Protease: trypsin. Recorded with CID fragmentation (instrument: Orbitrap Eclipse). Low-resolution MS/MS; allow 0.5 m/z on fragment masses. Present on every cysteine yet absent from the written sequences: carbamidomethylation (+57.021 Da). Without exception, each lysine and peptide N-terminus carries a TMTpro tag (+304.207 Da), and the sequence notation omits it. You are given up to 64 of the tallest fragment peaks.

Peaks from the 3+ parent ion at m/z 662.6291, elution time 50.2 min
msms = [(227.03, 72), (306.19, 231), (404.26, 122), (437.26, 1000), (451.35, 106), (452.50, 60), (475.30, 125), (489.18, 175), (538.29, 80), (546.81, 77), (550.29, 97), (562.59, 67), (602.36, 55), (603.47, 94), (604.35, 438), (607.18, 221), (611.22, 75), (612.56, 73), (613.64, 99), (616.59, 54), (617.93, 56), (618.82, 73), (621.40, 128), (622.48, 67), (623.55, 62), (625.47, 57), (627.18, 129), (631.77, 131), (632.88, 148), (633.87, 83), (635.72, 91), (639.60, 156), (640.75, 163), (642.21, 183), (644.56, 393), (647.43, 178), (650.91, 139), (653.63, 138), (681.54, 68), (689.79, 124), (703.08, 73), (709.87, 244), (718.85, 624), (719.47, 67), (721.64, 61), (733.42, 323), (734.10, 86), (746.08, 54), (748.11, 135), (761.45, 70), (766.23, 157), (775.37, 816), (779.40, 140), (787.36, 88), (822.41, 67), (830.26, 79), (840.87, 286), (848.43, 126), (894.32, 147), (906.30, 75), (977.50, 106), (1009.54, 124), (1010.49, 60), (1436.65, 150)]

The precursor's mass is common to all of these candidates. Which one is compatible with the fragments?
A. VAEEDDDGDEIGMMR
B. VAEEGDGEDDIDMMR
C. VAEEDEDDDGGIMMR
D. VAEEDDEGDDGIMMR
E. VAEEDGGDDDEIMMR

It is C, VAEEDEDDDGGIMMR.

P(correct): 99%
Fragment annotation: 306.19 y2; 404.26 b1; 437.26 y3; 475.30 b2; 546.81 b7^2; 550.29 y4; 604.35 b3 or b8^2; 607.18 y5; 627.18 y11^2; 681.54 b10-18^2; 709.87 b11-18^2; 718.85 b11^2; 733.42 b4; 761.45 y7-18; 775.37 b12^2; 779.40 y7; 840.87 b13^2; 848.43 b5; 894.32 y8; 906.30 b14^2; 977.50 b6; 1009.54 y9; 1010.49 y9+i; 1436.65 b11